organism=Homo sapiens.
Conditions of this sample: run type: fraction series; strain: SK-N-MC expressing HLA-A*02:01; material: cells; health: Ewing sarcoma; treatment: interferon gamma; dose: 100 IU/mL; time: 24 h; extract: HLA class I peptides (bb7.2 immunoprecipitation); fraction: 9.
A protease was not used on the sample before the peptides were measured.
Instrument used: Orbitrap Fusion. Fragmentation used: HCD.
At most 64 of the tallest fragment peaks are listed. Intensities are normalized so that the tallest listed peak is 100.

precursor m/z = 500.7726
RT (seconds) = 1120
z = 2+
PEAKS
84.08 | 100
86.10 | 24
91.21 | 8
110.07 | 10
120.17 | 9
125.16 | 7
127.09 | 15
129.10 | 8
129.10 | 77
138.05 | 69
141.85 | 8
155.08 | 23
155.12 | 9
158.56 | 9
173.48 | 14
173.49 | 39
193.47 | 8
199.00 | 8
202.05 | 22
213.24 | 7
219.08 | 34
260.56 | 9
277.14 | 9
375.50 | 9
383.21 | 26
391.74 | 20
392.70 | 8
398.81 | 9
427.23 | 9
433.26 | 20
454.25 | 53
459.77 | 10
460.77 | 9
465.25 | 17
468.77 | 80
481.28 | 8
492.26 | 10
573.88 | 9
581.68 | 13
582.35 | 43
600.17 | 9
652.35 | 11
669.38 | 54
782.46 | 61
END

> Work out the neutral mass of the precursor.
(m/z − 1.00728) × 2 = 999.531 Da.

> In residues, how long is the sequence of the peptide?
Number of residues: 9.

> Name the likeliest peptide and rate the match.
AM(ox)LSKAHRA
Estimated probability: 0.99

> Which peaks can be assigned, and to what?
84.08 = imm K-NH3 | 86.10 = imm L/I | 110.07 = imm H | 155.08 = b2-CH4SO+ | 219.08 = b2+ | 383.21 = y3+ | 391.74 = y7++ | 433.26 = y8-CH4SO++ | 454.25 = y4+ | 465.25 = y8++ | 468.77 = precursor-CH4SO++ | 492.26 = precursor-NH3++ | 582.35 = y5+ | 652.35 = y6-NH3+ | 669.38 = y6+ | 782.46 = y7+

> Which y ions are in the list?
y3, y4, y5, y6, y7 and y8.

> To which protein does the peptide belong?
Protein FAM222B (FAM222B, Q8WU58), residues 532 to 540.